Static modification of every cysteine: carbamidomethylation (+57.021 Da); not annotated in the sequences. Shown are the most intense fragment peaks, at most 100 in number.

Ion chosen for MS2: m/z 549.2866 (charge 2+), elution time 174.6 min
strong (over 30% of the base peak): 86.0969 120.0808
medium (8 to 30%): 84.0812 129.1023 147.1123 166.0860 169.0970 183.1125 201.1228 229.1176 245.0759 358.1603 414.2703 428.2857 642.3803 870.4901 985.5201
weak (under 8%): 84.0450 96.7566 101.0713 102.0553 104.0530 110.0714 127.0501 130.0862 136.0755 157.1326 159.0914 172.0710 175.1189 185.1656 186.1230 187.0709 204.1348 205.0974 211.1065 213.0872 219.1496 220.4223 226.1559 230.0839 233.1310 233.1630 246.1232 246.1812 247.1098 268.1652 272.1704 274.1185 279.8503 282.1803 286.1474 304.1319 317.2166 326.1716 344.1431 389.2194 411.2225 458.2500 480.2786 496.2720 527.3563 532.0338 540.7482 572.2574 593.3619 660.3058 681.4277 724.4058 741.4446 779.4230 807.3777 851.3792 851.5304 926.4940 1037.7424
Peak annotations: 147.1123 is y1; 204.1348 is y2; 317.2166 is y3; 480.2786 is y4; 593.3619 is y5; 779.4230 is y7; 926.4940 is y8; 172.0710 is b2; 129.1023 is y1-H2O; 130.0862 is y1-NH3; 186.1230 is y2-H2O; 84.0450 is immonium E-H2O; 84.0812 is immonium K-NH3; 86.0969 is immonium L/I; 102.0553 is immonium E; 120.0808 is immonium F; 136.0755 is immonium Y
Proposed peptide: GNFGEIYLGK, 99%
Modified residues: none; Formula: C51H76N12O15; Monoisotopic mass: 1096.5553 Da; Error: +3.0 ppm; Share of listed intensity explained: 41%; Backbone bonds with an ion: 7 of 9; Source protein: non-specific serine/threonine protein kinase (TRIADDRAFT_22371, B3RSM3)
Probable second peptide in the scan: IDEVDLPAVK [z=2] - 229.1176 is b2; 246.1812 is y2; 358.1603 is b3; 414.2703 is y4; 527.3563 is y5; 572.2574 is b5; 642.3803 is y6; 741.4446 is y7; 870.4901 is y8; 985.5201 is y9

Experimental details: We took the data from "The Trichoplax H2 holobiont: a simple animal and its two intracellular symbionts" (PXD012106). Sample organism: Trichoplax sp. H2. Sample conditions: material: whole animals. Protease: trypsin. Peptides were fragmented with HCD and the spectra were recorded on Q Exactive.